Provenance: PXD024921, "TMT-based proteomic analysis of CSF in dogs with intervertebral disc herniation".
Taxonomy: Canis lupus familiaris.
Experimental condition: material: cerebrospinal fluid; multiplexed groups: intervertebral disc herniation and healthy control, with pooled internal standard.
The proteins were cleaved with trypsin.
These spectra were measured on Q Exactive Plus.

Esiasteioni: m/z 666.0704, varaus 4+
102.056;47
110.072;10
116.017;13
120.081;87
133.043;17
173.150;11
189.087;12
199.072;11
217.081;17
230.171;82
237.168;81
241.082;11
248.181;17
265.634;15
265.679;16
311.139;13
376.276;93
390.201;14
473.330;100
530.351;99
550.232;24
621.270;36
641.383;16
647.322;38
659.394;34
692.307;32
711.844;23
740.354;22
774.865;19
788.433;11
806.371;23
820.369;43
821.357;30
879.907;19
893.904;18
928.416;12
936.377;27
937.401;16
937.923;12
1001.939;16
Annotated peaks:
| m/z | ion |
|---|---|
| 473.330 | y2 |
| 530.351 | y3 |
| 376.276 | y1 |
| 120.081 | imm F |
| 230.171 | whole tag |
| 237.168 | y2^2 |
| 102.056 | imm E |
| 820.369 | b10^2 |
| 647.322 | b7^2 |
| 621.270 | b3 |
| 659.394 | y4 |
| 692.307 | b4 |
| 821.357 | b5 |
| 936.377 | b6 |
| 550.232 | b2 |
| 711.844 | b8^2 |
| 740.354 | b9^2 |
| 893.904 | b11^2 |
| 133.043 | imm C(cam) |
| 217.081 | internal-SE |
| 641.383 | y4-H2O |
| 265.679 | y3^2 |
| 1001.939 | b13^2 |
| 390.201 | b1 |
| 928.416 | b12-H2O^2 |
| 189.087 | internal-SE-CO |
| 788.433 | y5 |
| 199.072 | internal-SE-H2O |
Candidates, best first: {"(tmt)-C(cam)C(cam)AAEN(deam)K(tmt)EGC(cam)FSEEGPK(tmt)": "near certain"}
Modifications: a TMT 6/10/11-plex tag on the N-terminus, carbamidomethylation on C1, carbamidomethylation on C2, deamidation on N6, a TMT 6/10/11-plex tag on K7, carbamidomethylation on C10 and a TMT 6/10/11-plex tag on K17 | Elemental formula: C102[13C]12H180N25[15N]3O38S3 | Monoisotopic mass: 2660.2489 Da | Mass error: +1.3 ppm | Share of listed intensity explained: 86% | Bond coverage: 16 of 16 | Protein's organism: Canis lupus | Order taken from the database: none